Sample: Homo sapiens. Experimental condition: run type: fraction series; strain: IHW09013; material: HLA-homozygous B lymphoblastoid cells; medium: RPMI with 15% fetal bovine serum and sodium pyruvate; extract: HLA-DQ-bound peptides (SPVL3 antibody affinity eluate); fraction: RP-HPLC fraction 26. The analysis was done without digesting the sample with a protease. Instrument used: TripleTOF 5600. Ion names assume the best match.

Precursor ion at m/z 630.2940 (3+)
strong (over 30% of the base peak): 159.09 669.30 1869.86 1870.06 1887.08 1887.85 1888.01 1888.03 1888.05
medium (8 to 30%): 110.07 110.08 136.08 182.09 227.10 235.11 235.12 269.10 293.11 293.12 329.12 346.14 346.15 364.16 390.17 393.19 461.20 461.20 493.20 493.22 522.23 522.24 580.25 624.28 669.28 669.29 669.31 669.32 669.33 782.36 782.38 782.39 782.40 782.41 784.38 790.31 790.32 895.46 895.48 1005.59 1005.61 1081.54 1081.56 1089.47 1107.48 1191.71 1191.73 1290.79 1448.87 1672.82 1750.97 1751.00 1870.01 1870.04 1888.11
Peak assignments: 110.07 imm H, 159.09 imm W, 393.19 y(3), 522.23 y(4), 624.28 parent-18(3+), 669.30 y(5), 669.33 y(10)-18(2+), 782.39 y(6), 790.31 b(6)-18, 895.46 y(7), 1081.56 y(8), 1089.47 b(8)-18, 1107.48 b(8), 1672.82 y(12)
Suggested sequence: ESWMHHWLLFEMSR [99%]
Mods: none
Calculated monoisotopic mass: 1887.8549 Da
Share of listed intensity explained: 20%
Bond coverage: 7 of 13
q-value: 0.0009
Protein: HLA class II histocompatibility antigen gamma chain (CD74, P04233)
Location: 182-195
Neutral mass: 1887.860 Da
Residues the ladder does not order: E1-S2, W3-H6, M12-R14
Likely interfering peptide: HPEYAVSVLLRLAKEY/3 at m/z 630.02, with 182.09 y(1), 235.12 b(2), 364.16 b(3), 1005.61 y(8), 1191.71 y(10), 1290.79 y(11), 1750.97 y(15)